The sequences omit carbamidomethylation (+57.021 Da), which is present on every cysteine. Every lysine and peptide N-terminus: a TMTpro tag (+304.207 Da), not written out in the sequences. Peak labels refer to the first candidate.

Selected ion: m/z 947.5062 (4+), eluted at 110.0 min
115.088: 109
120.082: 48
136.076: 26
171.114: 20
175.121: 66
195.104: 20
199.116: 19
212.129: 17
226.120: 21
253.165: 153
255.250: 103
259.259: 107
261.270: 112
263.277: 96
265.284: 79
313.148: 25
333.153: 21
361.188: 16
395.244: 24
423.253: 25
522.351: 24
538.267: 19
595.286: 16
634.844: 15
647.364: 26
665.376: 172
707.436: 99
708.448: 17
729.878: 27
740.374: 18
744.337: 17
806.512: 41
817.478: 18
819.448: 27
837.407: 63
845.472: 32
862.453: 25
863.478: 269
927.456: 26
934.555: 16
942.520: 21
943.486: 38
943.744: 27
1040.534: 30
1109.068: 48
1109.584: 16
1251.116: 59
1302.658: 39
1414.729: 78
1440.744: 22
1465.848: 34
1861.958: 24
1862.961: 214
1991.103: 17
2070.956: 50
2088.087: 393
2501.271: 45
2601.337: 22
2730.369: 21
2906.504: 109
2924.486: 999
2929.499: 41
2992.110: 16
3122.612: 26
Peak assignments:
| m/z | ion |
|---|---|
| 175.12 | y1 |
| 1862.96 | y17 |
| 2088.09 | y19 |
| 1109.07 | y20^2+ |
| 2501.27 | y24 |
| 1251.12 | y24^2+ |
| 2730.37 | y26 |
| 2924.49 | y28 |
| 3122.61 | y30 |
| 665.38 | b4 |
| 863.48 | b6 |
| 2906.50 | y28-H2O |
| 647.36 | b4-H2O |
| 845.47 | b6-H2O |
| 942.52 | b7-H2O |
| 1440.74 | b13-NH3 |
| 171.11 | internal-GL |
| 226.12 | internal-PQ |
| 313.15 | internal-SPQ |
Ranked matches: {"TASTPTPPQTGGGLEPQPNGESPQVAVIIRPDDR": "60%"}
Observed mass: 3785.996 Da

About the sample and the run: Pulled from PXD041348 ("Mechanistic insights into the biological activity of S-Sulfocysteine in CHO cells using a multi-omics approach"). The specimen is from Cricetulus griseus. Experimental condition: run type: fraction series; strain: CHO-K1 GS; material: cells; extract: tryptic peptides, high pH reversed-phase fraction; fraction: fraction 2. Protease for the digest: trypsin. MS used: timsTOF Pro.